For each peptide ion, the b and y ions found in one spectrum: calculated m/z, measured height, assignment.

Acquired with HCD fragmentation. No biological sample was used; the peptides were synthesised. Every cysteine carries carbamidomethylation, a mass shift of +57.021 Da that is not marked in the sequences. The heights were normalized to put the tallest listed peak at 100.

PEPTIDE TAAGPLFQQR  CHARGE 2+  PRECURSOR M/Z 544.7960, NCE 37
173.092	94	b2
175.119	23	y1
244.129	14	b3
301.151	3	b4
303.178	13	y2
394.724	36	y6++
423.235	4	y7++
431.236	33	y3
578.305	100	y4
691.389	52	y5
788.441	76	y6
845.463	98	y7
916.500	99	y8
987.537	8	y9

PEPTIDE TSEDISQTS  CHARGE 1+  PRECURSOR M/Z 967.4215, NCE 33
189.087	21	b2
318.130	12	b3
433.157	100	b4
546.241	19	b5
633.273	14	b6
761.331	8	b7

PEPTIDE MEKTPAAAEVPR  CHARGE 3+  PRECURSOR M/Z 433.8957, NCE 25
136.589	4	y2++
175.119	10	y1
186.124	3	y3++
250.645	1	y4++
261.090	12	b2
272.172	49	y2
286.164	15	y5++
294.147	9	b5++
321.682	5	y6++
329.665	14	b6++
365.184	21	b7++
371.240	66	y3
389.185	4	b3
400.702	9	b8++
405.727	12	y8++
456.251	6	y9++
465.223	5	b9++
490.233	10	b4
500.283	100	y4
520.298	13	y10++
571.320	79	y5
584.820	14	y11++
587.286	3	b5
642.357	43	y6
658.323	16	b6
713.394	6	y7
729.360	18	b7
800.397	5	b8
810.447	14	y8
911.495	4	y9
929.440	5	b9

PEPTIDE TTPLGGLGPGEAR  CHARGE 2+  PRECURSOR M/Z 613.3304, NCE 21
203.103	5	b2
413.239	1	b4
512.283	100	y11++
529.273	2	y5
562.807	1	y12++
586.294	5	y6
640.366	1	b7
756.400	2	y8
813.421	4	y9
1023.558	5	y11

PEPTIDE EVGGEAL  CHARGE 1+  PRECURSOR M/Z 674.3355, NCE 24
132.102	4	y1
203.139	3	y2
229.118	9	b2
332.182	5	y3
343.161	11	b4
389.203	4	y4
446.225	33	y5
472.204	59	b5
543.241	100	b6

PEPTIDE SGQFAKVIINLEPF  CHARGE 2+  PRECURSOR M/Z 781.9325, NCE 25
166.086	3	y1
263.139	100	y2
273.119	1	b3
392.182	3	y3
491.225	1	b5
529.803	6	b10++
586.345	4	b11++
619.320	2	b6
650.867	3	b12++
718.388	3	b7
732.393	1	y6
831.472	5	b8
944.545	7	y8
1058.599	5	b10
1171.683	4	b11
1300.726	44	b12